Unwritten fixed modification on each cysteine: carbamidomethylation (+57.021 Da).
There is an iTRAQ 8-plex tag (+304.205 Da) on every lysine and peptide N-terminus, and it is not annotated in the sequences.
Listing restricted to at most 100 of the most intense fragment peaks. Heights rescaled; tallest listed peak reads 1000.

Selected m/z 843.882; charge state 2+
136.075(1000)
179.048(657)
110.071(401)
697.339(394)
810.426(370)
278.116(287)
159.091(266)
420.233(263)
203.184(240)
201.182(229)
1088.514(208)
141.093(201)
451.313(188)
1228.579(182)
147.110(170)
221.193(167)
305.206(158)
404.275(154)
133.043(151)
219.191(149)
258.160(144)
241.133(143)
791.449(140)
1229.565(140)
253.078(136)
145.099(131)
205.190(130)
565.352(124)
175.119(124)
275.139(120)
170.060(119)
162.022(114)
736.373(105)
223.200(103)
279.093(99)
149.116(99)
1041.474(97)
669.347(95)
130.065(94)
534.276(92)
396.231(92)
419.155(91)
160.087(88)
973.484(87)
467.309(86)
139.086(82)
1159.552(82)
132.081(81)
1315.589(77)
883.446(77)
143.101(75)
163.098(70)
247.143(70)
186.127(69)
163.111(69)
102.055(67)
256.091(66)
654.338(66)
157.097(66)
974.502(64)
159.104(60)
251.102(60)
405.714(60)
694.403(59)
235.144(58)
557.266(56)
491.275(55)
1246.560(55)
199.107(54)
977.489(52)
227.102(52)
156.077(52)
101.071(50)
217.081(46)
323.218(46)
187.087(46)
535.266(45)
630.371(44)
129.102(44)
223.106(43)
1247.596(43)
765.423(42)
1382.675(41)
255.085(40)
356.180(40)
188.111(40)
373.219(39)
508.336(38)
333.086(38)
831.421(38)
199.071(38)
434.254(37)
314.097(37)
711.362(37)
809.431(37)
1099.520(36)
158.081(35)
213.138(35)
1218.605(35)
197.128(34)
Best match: DNYIYDASYVC
Certainty: very high, 99%
Mods: only the fixed ones | Formula: C68[13C]7H107N16[15N]O25S | Calculated mass: 1685.7550 Da | Share of listed intensity explained: 35% | Bond coverage: 10 of 10 | Source protein: Uncharacterized protein (C7M84_024342, A0A3R7QXX3) | Organism: Penaeus vannamei
Ion assignments:
179.048	y_1
278.116	y_2
420.233	b_1
534.276	b_2
697.339	b_3
810.426	b_4
973.484	b_5
1088.514	b_6
1159.552	b_7
1246.560	b_8
1228.579	b_8-H2O
1229.565	b_8-NH3
669.347	a_3
133.043	Imm-C(cam)
136.075	Imm-Y

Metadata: The origin of the sample is Penaeus vannamei. Recorded for this sample: material: hepatopancreas; treatment: white spot syndrome virus infection; time: 12 h post infection. The proteins underwent trypsin digestion. The instrument in this experiment was Q Exactive HF.